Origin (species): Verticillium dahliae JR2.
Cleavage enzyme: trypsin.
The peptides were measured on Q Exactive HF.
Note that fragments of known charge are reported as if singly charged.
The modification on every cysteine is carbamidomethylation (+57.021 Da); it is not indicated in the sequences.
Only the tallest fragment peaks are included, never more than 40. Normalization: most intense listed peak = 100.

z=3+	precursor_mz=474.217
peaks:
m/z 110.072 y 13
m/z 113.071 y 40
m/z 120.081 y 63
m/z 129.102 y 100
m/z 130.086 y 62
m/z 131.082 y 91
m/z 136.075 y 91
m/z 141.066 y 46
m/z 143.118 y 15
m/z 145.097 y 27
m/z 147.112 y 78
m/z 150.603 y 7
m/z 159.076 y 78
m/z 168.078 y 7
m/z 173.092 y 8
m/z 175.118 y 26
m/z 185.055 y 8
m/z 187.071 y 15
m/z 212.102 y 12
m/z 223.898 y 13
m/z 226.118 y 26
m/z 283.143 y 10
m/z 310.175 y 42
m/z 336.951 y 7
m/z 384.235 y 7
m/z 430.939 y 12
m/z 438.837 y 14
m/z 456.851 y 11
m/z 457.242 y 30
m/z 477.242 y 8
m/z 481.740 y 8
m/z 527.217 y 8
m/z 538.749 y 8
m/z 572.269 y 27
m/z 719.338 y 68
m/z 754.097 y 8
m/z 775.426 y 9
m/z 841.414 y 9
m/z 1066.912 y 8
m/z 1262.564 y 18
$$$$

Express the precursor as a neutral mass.
1419.629 Da [(m/z − 1.00728) × 3].

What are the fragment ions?
y1-H2O: 129.102
a2: 131.082
immonium Y: 136.075
y1: 147.112
b2: 159.076
y5: 719.338
immonium F: 120.081
y1-NH3: 130.086
b2-H2O: 141.066
y2: 310.175
y3: 457.242
y4: 572.269
internal TA-CO: 145.097
y10: 1262.564
internal AD: 187.071
b3-H2O: 212.102
internal TA: 173.092
y8(2+): 538.749

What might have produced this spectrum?
GTADDNKFDFYK
How sure: near certain

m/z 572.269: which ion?
The signal at m/z 572.269 corresponds to y4, namely the last 4 residues (DFYK), charge 1+.